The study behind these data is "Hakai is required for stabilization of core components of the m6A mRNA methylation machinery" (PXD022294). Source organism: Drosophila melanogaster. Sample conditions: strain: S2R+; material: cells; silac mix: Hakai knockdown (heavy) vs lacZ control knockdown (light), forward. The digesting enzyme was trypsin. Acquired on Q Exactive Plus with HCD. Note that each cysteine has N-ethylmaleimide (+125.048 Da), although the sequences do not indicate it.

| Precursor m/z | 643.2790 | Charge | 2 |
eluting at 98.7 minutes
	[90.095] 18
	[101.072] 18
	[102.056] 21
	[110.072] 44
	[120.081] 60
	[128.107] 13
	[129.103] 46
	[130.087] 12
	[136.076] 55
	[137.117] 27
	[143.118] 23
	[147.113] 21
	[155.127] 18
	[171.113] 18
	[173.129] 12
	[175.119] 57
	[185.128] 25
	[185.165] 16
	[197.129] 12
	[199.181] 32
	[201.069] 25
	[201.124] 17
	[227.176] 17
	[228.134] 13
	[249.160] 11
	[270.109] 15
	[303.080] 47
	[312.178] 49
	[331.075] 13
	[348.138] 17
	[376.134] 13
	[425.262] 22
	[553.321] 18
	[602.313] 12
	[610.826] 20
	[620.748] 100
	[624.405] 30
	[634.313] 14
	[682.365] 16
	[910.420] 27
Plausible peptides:
  CFCEQLHR	0.99
Mods: only the fixed ones; Precursor mass error: +4.3 ppm; Bond coverage: 6 of 7
Identified fragments: Imm-Q = 101.072 | Imm-E = 102.056 | Imm-H = 110.072 | Imm-F = 120.081 | y(1) = 175.119 | a(1) = 201.069 | y(2) = 312.178 | a(2) = 348.138 | b(2) = 376.134 | y(3) = 425.262 | y(4) = 553.321 | y(5) = 682.365 | y(6) = 910.420